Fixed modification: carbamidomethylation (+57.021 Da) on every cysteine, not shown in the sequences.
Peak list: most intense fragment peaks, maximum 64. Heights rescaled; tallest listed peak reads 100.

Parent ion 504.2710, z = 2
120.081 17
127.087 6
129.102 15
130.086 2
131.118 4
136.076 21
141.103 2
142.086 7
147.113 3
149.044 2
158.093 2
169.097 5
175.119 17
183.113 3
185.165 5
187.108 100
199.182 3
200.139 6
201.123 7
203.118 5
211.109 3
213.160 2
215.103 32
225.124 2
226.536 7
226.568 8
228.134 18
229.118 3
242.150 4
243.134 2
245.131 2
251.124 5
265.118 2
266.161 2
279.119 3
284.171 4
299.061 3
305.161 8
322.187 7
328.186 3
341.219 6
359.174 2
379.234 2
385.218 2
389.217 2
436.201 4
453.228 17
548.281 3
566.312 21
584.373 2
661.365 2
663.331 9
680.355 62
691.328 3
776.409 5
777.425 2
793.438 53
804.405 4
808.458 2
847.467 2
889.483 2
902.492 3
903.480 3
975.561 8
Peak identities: y1 at 175.119, y2 at 322.187, y3 at 453.228, y4 at 566.312, y5 at 680.355, y6 at 793.438, b2 at 215.103, b3 at 328.186, y1-NH3 at 158.093, y2-NH3 at 305.161, y3-NH3 at 436.201, y5-NH3 at 663.331, y6-NH3 at 776.409, a2 at 187.108, internal VI-CO at 185.165, internal IN-CO at 200.139, internal VI at 213.160, internal IN at 228.134, internal LM at 245.131, internal INL at 341.219, internal NLM at 359.174, Imm-F at 120.081
Best candidate: DVINLMFR
Estimated probability: 0.99
Precursor error: +0.5 ppm | Share of listed intensity explained: 70% | From protein: Purine nucleoside phosphorylase (Ferpe_0787, H9UBL1) | Taxon: Fervidobacterium pennivorans | Residues the ladder does not order: D1-V2

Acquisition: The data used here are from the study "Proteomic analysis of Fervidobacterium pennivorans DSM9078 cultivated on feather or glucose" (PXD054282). Origin (species): Fervidobacterium pennivorans DSM 9078. Recorded for this sample: strain: DSM 9078; genome: CP003260. Digested with trypsin. Acquisition instrument: Orbitrap Exploris 480.